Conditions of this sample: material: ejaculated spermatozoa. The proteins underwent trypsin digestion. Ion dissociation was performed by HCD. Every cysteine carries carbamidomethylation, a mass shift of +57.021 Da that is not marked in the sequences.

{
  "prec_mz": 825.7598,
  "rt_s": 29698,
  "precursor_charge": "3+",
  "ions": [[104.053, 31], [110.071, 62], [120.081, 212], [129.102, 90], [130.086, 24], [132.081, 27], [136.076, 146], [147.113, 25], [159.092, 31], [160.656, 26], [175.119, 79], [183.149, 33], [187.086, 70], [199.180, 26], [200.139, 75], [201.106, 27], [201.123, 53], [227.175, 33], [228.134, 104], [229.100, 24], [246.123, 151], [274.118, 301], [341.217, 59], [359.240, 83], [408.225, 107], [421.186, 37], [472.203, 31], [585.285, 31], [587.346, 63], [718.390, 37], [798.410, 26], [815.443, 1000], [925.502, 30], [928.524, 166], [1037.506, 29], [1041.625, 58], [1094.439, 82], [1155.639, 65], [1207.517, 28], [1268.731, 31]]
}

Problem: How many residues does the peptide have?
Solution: The peptide is 22 residues long.

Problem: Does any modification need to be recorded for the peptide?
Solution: No modifications to list.

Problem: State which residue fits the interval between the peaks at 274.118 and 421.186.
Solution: Observed 147.068, residue mass 147.068, matched to phenylalanine (F).

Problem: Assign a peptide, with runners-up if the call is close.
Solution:
#1 SWFSDPSDTALLNLLPMLDALR, 99%

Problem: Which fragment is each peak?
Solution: y1 175.119; y3 359.240; y5 587.346; y6 718.390; y7 815.443; y7(2+) 408.225; y8 928.524; y11 1268.731; b2 274.118; b3 421.186; b10 1094.439; b11 1207.517; y7-NH3 798.410; a2 246.123; int LL-CO 199.180; int LN-CO 200.139; int PM-CO 201.106; int LL 227.175; int LN 228.134; int PM 229.100; int LLN 341.217; int PSDTA 472.203; int PSDTAL 585.285; immonium M 104.053; immonium F 120.081; immonium W 159.092

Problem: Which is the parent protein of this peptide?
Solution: CTD nuclear envelope phosphatase 1 (CTDNEP1, O95476), residues 204 to 225.

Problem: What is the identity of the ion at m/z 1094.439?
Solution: For m/z 1094.439, the assignment is b10: the first 10 residues (SWFSDPSDTA), charge 1+.

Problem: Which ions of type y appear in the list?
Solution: y1, y3, y5, y6, y7, y8 and y11.

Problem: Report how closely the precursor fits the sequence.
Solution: Theoretical m/z 825.7578; mass error +2.4 ppm.